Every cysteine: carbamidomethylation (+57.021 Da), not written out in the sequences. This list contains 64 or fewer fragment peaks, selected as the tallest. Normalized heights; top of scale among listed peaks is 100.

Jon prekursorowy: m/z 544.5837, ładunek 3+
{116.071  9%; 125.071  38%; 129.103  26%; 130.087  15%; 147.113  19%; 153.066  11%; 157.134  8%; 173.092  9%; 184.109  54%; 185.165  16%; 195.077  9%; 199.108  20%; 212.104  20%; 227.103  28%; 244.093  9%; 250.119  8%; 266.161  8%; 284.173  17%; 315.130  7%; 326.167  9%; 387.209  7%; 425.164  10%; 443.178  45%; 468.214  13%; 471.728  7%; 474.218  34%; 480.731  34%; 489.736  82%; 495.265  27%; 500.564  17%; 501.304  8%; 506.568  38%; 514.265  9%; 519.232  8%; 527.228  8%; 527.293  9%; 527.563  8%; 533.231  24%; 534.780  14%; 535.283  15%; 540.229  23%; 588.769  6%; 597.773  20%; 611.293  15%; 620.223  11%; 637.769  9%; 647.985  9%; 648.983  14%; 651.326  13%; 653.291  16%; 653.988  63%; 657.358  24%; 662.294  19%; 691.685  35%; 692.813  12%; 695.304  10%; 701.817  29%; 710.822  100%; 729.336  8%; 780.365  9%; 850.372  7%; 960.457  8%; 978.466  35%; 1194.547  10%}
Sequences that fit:
#1 NPPETDPTEHTEHK [0.99]
Mods: none; Formula: C68H102N20O27; Monoisotopic mass: 1630.7223 Da; Mass error: +4.2 ppm; Share of listed intensity explained: 61%; Bond coverage: 10 of 13; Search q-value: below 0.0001; Source protein: Carboxylesterase 1C (Ces1c, P23953); Species: Mus musculus; Neutral mass: 1630.729 Da; Order taken from the database: T5-D6, P7-T8, T11-E12
Fragment ions:
{116.071  9% <none>; 125.071  38% <none>; 129.103  26% <y1-H2O>; 130.087  15% <y1-NH3>; 147.113  19% <y1>; 153.066  11% <none>; 157.134  8% <none>; 173.092  9% <none>; 184.109  54% <a2>; 185.165  16% <none>; 195.077  9% <b2-NH3>; 199.108  20% <int(PT)>; 212.104  20% <b2>; 227.103  28% <int(PE)>; 244.093  9% <none>; 250.119  8% <none>; 266.161  8% <y2-H2O>; 284.173  17% <y2>; 315.130  7% <none>; 326.167  9% <y5²⁺>; 387.209  7% <none>; 425.164  10% <none>; 443.178  45% <int(PETD)>; 468.214  13% <none>; 471.728  7% <none>; 474.218  34% <y12³⁺>; 480.731  34% <y8-H2O²⁺>; 489.736  82% <y8²⁺>; 495.265  27% <none>; 500.564  17% <none>; 501.304  8% <none>; 506.568  38% <y13³⁺>; 514.265  9% <y4>; 519.232  8% <none>; 527.228  8% <none>; 527.293  9% <none>; 527.563  8% <none>; 533.231  24% <none>; 534.780  14% <none>; 535.283  15% <none>; 540.229  23% <int(PPETD)>; 588.769  6% <y10-H2O²⁺>; 597.773  20% <y10²⁺>; 611.293  15% <none>; 620.223  11% <none>; 637.769  9% <none>; 647.985  9% <none>; 648.983  14% <none>; 651.326  13% <y5>; 653.291  16% <y11-H2O²⁺>; 653.988  63% <none>; 657.358  24% <none>; 662.294  19% <y11²⁺>; 691.685  35% <none>; 692.813  12% <none>; 695.304  10% <int(PTEHTE)>; 701.817  29% <y12-H2O²⁺>; 710.822  100% <y12²⁺>; 729.336  8% <none>; 780.365  9% <y6>; 850.372  7% <none>; 960.457  8% <y8-H2O>; 978.466  35% <y8>; 1194.547  10% <y10>}

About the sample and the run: The sample under study is from Mus musculus. The study asks how the mRNA-binding protein CLUH organises mitochondrial metabolism in liver cells in response to nutrients. Label-free proteomics compared primary hepatocytes from liver-specific Cluh knockout mice and wild-type littermates, under basal glucose-rich medium and after 2 h of HBSS starvation. Sample conditions: material: primary hepatocytes; genotype: liver-specific Cluh knockout. Digested with trypsin. Mass spectrometer Q Exactive, fragmentation HCD.